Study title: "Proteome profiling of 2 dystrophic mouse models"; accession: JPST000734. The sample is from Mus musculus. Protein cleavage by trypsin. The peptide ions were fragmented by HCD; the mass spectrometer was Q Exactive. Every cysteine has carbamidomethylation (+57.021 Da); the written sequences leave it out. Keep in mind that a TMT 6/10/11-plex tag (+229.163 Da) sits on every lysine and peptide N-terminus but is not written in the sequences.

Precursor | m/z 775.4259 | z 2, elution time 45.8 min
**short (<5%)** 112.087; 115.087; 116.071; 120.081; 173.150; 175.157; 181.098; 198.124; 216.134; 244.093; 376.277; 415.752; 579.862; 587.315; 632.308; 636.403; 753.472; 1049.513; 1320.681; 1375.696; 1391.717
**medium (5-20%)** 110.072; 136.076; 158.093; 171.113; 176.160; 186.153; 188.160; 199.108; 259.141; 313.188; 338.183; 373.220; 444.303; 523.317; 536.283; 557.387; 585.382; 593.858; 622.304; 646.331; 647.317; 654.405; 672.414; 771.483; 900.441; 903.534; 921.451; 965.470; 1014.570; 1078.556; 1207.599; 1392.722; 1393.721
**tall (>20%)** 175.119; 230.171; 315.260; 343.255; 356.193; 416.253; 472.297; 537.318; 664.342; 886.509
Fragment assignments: 112.087 is Imm-R-NH3 | 136.076 is Imm-Y | 158.093 is y1-NH3 | 171.113 is PT-CO internal | 175.119 is y1 | 181.098 is PT-H2O internal | 199.108 is PT internal | 230.171 is cleaved tag | 244.093 is DQ internal | 259.141 is y2-NH3 | 315.260 is a1 | 343.255 is b1 | 356.193 is y3-NH3 | 373.220 is y3 | 444.303 is a2 | 472.297 is b2 | 536.283 is y4 | 557.387 is a3 | 585.382 is b3 | 646.331 is y5-H2O | 647.317 is y5-NH3 | 654.405 is b4-H2O | 664.342 is y5 | 672.414 is b4 | 753.472 is b5-H2O | 771.483 is b5 | 886.509 is b6 | 965.470 is y8 | 1014.570 is b7 | 1078.556 is y9 | 1207.599 is y10
Rank 1: LEISVDQYPTR
Confidence: 99%
Mods: only the fixed ones
Elemental formula: C66[13C]4H113N16[15N]O22
Calculated monoisotopic mass: 1548.8351 Da
Source protein: Chondroitin sulfate proteoglycan 4 (Cspg4, Q8VHY0)
Species: Mus musculus
Residues whose order the peaks leave open: P9-T10